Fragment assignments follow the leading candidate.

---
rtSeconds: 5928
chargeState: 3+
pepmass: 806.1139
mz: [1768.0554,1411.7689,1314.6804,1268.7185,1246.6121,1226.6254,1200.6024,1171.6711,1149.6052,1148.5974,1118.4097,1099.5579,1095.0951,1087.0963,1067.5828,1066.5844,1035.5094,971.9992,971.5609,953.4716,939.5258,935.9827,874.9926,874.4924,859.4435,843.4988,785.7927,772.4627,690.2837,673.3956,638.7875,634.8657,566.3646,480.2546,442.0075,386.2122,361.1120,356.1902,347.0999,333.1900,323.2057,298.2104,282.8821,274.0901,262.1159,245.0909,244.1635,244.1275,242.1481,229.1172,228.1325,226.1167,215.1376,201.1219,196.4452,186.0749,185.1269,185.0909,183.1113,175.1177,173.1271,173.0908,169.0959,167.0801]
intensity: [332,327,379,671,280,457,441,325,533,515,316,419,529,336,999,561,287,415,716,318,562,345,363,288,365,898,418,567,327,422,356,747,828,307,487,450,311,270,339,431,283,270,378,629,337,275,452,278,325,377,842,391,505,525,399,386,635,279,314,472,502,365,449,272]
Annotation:
b2: 228.1325
GAL internal: 242.1481
b3: 356.1902
y12(2+): 634.8657
y6: 673.3956
y7: 772.4627
y8: 843.4988
y17(2+): 874.4924
y17(2+) 13C: 874.9926
y9: 971.5609
b10: 1035.5094
y21(2+): 1095.0951
b11: 1148.5974
b11 13C: 1149.6052
y11: 1171.6711
y12: 1268.7185
b13-H2O: 1314.6804
Leading candidate: VQQAELHTGALPSIQAVALRGEK
Confidence: 90%
Modifications: none
Theoretical neutral mass: 2415.3234 Da
Precursor error: -1.5 ppm
Organism: Sparus aurata
Measured neutral mass: 2415.320 Da
Order taken from the database: V1-Q2, A4-L6, H7-A10, S13-I14, A18-K23

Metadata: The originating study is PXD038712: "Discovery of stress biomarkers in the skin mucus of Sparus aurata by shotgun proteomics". The sample comes from Sparus aurata. The sample: material: skin mucus; treatment: hypoxia. The digestion used trypsin. Acquired on Q Exactive.